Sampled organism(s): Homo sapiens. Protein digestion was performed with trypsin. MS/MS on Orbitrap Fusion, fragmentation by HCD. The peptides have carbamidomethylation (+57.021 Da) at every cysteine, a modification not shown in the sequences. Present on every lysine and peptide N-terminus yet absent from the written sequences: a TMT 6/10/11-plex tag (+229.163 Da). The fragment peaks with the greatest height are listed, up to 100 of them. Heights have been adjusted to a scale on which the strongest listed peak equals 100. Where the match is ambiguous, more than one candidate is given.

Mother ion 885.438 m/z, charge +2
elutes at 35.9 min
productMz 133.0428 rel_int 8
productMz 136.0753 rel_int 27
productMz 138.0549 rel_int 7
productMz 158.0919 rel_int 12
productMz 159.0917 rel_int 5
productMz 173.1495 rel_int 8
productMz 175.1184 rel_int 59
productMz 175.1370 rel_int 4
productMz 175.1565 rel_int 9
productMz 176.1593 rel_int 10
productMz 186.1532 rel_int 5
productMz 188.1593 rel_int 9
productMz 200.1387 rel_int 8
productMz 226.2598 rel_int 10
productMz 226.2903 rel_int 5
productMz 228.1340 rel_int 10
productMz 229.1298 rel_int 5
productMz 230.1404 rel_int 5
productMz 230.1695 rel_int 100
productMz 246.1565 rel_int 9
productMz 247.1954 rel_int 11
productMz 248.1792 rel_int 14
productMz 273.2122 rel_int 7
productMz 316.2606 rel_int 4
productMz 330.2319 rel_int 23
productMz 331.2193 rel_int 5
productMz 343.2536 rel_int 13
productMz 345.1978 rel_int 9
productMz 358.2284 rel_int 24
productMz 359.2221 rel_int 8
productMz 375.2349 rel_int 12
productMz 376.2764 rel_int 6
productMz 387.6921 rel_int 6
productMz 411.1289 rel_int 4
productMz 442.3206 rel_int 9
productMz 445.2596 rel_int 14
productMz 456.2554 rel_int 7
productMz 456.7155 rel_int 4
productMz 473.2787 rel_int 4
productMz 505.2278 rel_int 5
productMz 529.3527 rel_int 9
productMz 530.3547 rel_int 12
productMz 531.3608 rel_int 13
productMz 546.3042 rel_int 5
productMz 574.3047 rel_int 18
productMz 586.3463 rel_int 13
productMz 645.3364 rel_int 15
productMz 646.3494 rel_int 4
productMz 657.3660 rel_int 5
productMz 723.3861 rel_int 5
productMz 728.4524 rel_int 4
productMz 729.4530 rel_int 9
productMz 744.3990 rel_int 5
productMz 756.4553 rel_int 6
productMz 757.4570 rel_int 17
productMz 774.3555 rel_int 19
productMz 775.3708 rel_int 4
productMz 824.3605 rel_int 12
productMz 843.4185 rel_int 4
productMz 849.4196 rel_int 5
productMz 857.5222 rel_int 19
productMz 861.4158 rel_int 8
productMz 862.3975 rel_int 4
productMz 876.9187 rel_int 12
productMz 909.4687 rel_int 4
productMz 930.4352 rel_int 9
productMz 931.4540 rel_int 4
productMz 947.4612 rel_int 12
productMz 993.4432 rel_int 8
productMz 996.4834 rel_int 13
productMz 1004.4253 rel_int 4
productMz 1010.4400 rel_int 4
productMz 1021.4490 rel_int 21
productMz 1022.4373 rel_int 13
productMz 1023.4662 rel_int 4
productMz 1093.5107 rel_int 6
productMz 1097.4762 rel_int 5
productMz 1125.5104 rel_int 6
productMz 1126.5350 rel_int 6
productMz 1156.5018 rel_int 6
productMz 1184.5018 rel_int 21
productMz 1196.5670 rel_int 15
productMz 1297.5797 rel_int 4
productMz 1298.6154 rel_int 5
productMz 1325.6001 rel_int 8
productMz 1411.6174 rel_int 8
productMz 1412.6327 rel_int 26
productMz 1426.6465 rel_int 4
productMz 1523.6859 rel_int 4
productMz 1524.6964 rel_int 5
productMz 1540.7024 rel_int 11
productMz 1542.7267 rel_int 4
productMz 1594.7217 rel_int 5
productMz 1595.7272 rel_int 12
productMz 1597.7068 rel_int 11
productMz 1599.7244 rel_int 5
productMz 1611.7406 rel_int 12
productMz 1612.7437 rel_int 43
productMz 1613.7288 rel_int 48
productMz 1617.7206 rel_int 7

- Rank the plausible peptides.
  QSEAESCYINIAR (0.99)

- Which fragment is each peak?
  230.1695 [intact tag]; 175.1184 [y1]; 136.0753 [immonium Y]; 1412.6327 [y12]; 358.2284 [b1]; 330.2319 [a1]; 1021.4490 [b7]; 1184.5018 [b8]; 574.3047 [b3]; 1196.5670 [y10]; 645.3364 [b4]; 445.2596 [b2]; 996.4834 [y8]; 1595.7272 [b12]; 158.0919 [y1-NH3]; 876.9187 [parent-NH3++]; 246.1565 [y2]; 861.4158 [b6]; 993.4432 [a7]; 133.0428 [immonium C(cam)]; 1411.6174 [b10]; 1325.6001 [y11]; 456.2554 [y4-NH3]; 1125.5104 [y9]; 1156.5018 [a8]; 546.3042 [a3]; 1524.6964 [b11]; 229.1298 [y2-NH3]; 843.4185 [b6-H2O]; 1297.5797 [b9]; 909.4687 [y7]; 1004.4253 [b7-NH3]; 473.2787 [y4]; 411.1289 [internal-SCY]

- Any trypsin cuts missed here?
  Missed cleavages: none.

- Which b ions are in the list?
  b1, b2, b3, b4, b6, b7, b8, b9, b10, b11 and b12.